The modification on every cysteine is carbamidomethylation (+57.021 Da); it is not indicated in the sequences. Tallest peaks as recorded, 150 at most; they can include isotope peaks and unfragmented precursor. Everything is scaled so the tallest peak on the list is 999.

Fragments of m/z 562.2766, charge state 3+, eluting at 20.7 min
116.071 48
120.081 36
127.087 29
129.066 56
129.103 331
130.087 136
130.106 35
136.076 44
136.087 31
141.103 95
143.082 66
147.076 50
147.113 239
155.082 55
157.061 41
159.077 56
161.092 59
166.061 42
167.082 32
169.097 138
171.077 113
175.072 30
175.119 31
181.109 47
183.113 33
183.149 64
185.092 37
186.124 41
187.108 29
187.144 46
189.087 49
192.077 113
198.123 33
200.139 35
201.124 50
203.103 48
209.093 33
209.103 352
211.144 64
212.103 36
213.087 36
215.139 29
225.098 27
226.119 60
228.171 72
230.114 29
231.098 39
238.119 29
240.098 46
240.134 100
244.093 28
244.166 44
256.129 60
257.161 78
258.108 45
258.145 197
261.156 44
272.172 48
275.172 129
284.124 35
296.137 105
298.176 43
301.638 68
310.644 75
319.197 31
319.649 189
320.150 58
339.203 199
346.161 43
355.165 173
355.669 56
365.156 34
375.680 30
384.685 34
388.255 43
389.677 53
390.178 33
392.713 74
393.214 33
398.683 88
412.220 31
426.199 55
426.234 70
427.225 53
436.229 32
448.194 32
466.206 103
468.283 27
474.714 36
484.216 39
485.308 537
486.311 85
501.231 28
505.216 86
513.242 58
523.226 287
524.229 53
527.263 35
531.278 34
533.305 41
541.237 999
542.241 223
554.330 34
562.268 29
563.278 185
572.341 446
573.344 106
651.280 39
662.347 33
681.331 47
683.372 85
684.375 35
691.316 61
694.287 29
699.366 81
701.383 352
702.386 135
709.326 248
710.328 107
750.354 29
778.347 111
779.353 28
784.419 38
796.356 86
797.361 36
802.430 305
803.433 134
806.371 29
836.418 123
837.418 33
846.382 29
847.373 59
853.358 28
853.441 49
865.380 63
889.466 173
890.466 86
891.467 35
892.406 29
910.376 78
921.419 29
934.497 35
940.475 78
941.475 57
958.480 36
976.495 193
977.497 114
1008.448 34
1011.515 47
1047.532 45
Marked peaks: 147.113 (y1 +K), 275.172 (y2 +Q), 388.255 (y3 +L), 485.308 (y4 +P), 572.341 (y5 +S), 701.383 (y6 +E), 802.430 (y7 +T), 889.466 (y8 +S), 976.495 (y9 +S), 1047.532 (y10 +A), 209.103 (b2 +AH), 296.137 (b3 +S), 484.216 (b5 +ST), 541.237 (b6 +G), 319.649 (b7^2 +P), 709.326 (b8 +A), 355.165 (b8^2), 796.356 (b9 +S), 398.683 (b9^2), 129.103 (y1-H2O), 130.087 (y1-NH3), 257.161 (y2-H2O), 258.145 (y2-NH3), 468.283 (y4-NH3), 554.330 (y5-H2O), 683.372 (y6-H2O), 784.419 (y7-H2O), 392.713 (y7-H2O^2), 436.229 (y8-H2O^2), 958.480 (y9-H2O), 365.156 (b4-H2O), 466.206 (b5-H2O), 523.226 (b6-H2O), 310.644 (b7-H2O^2), 691.316 (b8-H2O), 346.161 (b8-H2O^2), 778.347 (b9-H2O), 389.677 (b9-H2O^2), 865.380 (b10-H2O), 181.109 (a2), 513.242 (a6), 681.331 (a8), 127.087 (internal GP-CO), 141.103 (internal PA-CO), 147.076 (internal SS-CO), 155.082 (internal GP), 157.061 (internal SS-H2O), 159.077 (internal TG), 161.092 (internal ST-CO), 167.082 (internal SP-H2O), 169.097 (internal PA), 171.077 (internal ST-H2O), 175.072 (internal SS), 183.149 (internal PL-CO), 185.092 (internal SP), 189.087 (internal ST), 203.103 (internal TE-CO), 211.144 (internal PL), 213.087 (internal TE-H2O), 225.098 (internal HS), 226.119 (internal GPA), 231.098 (internal TE), 238.119 (internal TGP-H2O), 256.129 (internal TGP), 298.176 (internal SPL), 339.203 (internal PLQ), 426.234 (internal SPLQ), 130.106 (y1-H2O M+1), 320.150 (b7^2 M+1), 355.669 (b8^2 M+1), 390.178 (b9-H2O^2 M+1), 393.214 (y7-H2O^2 M+1), 486.311 (y4 M+1), 524.229 (b6-H2O M+1), 542.241 (b6 M+1), 573.344 (y5 M+1), 684.375 (y6-H2O M+1), 702.386 (y6 M+1), 710.328 (b8 M+1), 779.353 (b9-H2O M+1), 797.361 (b9 M+1), 803.433 (y7 M+1), 890.466 (y8 M+1), 891.467 (y8 M+2), 977.497 (y9 M+1)
Candidates:
* AHSSTGPASSTESPLQK (confidence 99%)
Modifications: none
Theoretical neutral mass: 1683.8064 Da
Intensity explained: 76%
Bond coverage: 14 of 16
Protein: Apoptotic chromatin condensation inducer 1b (acin1b, A0A671UR52)
Organism: Sparus aurata
Observed mass: 1683.808 Da

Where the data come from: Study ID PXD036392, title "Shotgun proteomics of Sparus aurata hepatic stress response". Organism: Sparus aurata. Sample conditions: material: liver; trial: overcrowding; time: 54 days. Protein digestion was performed with trypsin. What were the spectra measured on? Q Exactive.